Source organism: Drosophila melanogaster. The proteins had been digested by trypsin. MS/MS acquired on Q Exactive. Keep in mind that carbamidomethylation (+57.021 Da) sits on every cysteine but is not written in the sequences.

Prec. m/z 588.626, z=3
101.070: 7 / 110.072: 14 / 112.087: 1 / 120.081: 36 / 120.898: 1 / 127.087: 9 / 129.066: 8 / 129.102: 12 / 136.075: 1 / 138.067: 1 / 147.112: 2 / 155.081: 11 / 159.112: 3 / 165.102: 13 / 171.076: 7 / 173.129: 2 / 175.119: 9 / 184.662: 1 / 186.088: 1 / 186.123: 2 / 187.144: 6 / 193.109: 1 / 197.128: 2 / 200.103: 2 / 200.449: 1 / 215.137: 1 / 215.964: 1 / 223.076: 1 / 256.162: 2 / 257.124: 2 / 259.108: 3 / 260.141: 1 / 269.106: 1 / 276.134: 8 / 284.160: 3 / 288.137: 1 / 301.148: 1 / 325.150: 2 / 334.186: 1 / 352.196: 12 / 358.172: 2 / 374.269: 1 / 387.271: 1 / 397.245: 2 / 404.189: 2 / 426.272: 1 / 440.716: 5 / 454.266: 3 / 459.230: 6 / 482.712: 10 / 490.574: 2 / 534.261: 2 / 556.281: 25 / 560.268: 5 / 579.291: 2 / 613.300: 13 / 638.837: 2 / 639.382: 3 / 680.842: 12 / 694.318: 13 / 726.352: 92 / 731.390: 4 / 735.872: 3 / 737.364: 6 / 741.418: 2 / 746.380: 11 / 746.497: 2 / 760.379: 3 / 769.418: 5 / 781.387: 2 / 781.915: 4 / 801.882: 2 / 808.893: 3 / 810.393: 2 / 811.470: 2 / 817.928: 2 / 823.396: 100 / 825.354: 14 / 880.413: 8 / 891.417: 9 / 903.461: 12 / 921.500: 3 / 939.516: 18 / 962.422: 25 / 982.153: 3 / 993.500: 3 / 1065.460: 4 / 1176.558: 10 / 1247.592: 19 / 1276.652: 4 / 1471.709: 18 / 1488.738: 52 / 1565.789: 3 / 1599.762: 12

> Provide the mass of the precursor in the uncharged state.
Result 1762.856 Da; calc: (m/z − 1.00728) × 3.

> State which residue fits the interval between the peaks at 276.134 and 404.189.
The gap amounts to 128.055; the matching residue is glutamine (Q) at residue mass 128.059.

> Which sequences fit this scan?
FQQIQTDSNEEIRR
Confidence: 99%

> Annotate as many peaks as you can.
175.12 = y1, 903.46 = y7, 560.27 = y9^2+, 1247.59 = y10, 680.84 = y11^2+, 1488.74 = y12, 808.89 = y13^2+, 276.13 = b2, 404.19 = b3, 746.38 = b6, 1471.71 = y12-NH3, 735.87 = y12-H2O^2+, 1599.76 = y13-NH3, 259.11 = b2-NH3, 101.07 = immonium Q, 112.09 = immonium R-NH3, 120.08 = immonium F

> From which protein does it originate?
RING-type E3 ubiquitin transferase (Kpc1, Q9VFC4), residues 68 to 81.

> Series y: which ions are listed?
y1, y7, y9, y10, y11, y12 and y13.

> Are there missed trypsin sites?
1, namely after R13.